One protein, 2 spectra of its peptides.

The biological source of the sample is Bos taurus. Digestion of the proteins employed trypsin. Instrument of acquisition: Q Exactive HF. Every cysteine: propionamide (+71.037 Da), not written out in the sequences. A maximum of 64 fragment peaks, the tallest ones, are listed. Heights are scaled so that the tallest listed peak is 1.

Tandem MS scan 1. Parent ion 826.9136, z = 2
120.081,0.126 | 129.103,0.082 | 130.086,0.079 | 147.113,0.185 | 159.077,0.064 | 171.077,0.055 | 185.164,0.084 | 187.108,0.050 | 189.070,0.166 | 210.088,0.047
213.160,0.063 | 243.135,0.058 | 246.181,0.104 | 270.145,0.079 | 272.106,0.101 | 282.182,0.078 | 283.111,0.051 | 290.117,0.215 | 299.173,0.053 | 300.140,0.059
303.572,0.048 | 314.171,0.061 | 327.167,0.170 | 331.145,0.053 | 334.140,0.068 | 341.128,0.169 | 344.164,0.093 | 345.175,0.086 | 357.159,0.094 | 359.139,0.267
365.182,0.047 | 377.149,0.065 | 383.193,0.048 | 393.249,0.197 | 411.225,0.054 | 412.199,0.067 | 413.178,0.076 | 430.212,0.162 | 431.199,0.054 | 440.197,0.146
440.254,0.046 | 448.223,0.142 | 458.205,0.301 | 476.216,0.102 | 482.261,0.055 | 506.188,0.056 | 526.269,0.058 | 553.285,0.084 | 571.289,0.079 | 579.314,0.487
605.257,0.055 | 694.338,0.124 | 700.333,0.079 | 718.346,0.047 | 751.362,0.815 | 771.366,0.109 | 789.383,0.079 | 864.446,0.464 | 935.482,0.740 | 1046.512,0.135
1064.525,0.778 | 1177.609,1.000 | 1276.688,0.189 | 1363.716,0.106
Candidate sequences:
- MGTSVLEALGDGEFVK (0.99)
Peak labels:
- 1177.609: y11
- 751.362: y7
- 1064.525: y10
- 935.482: y9
- 579.314: y5
- 864.446: y8
- 458.205: b5-H2O
- 359.139: b4-H2O
- 290.117: b3
- 393.249: y3
- 1276.688: y12
- 147.113: y1
- 189.070: b2
- 448.223: a5
- 1046.512: y10-H2O
- 120.081: imm(F)
- 694.338: y6
- 771.366: b8-H2O
- 1363.716: y13
- 246.181: y2
- 476.216: b5
- 272.106: b3-H2O
- 345.175: internal-GTSV
- 185.164: internal-VL-CO
- 129.103: y1-H2O
- 571.289: b6-H2O
- 700.333: b7-H2O
- 789.383: b8
- 130.086: y1-NH3
- 334.140: internal-GEF
- 377.149: b4
- 159.077: internal-GT
- 213.160: internal-VL
- 314.171: internal-LEA
- 243.135: internal-LE
- 187.108: internal-SV
- 718.346: b7

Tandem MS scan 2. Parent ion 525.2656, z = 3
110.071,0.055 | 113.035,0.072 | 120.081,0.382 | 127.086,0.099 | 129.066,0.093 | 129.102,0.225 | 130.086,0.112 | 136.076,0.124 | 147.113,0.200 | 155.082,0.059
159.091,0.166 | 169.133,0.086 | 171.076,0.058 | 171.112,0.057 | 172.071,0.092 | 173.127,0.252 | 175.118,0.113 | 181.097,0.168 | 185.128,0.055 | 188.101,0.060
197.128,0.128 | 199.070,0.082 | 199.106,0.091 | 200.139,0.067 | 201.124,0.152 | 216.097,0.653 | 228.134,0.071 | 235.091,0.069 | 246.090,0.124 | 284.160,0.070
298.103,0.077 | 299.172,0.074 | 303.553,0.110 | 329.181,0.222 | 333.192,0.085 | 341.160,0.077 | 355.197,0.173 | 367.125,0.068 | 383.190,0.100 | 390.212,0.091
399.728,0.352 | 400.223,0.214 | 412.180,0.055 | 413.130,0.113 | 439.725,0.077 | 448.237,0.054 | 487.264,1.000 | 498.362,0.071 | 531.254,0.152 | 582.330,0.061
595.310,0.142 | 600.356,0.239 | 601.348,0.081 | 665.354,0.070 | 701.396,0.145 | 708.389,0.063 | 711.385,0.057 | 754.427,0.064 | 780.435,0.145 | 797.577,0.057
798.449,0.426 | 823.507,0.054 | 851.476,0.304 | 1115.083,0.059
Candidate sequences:
- TNLAMMNPTLPGWK (0.99)
Peak labels:
- 487.264: y4
- 216.097: b2
- 798.449: y7
- 399.728: y7^2+
- 129.102: y1-H2O
- 329.181: b3
- 147.113: y1
- 181.097: internal-PT-H2O
- 159.091: imm(W)
- 531.254: b5
- 780.435: y7-H2O
- 701.396: y6
- 246.090: internal-MN
- 130.086: y1-NH3
- 383.190: b4-NH3
- 127.086: internal-PG-CO
- 199.106: internal-PT
- 390.212: y3
- 333.192: y2
- 199.070: b2-NH3
- 341.160: internal-PGW
- 299.172: internal-NLA
- 228.134: internal-NL
- 200.139: internal-NL-CO
- 188.101: a2
- 155.082: internal-PG
- 171.112: internal-PT-CO
- 185.128: internal-LA
- 448.237: y8-NH3^2+

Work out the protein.
Phosphoenolpyruvate carboxykinase, cytosolic [GTP] (PCK1, Q8HYZ4).

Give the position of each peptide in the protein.
MGTSVLEALGDGEFVK (176-191), TNLAMMNPTLPGWK (291-304).

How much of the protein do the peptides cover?
They cover 5% of the protein, 30 of its 622 residues.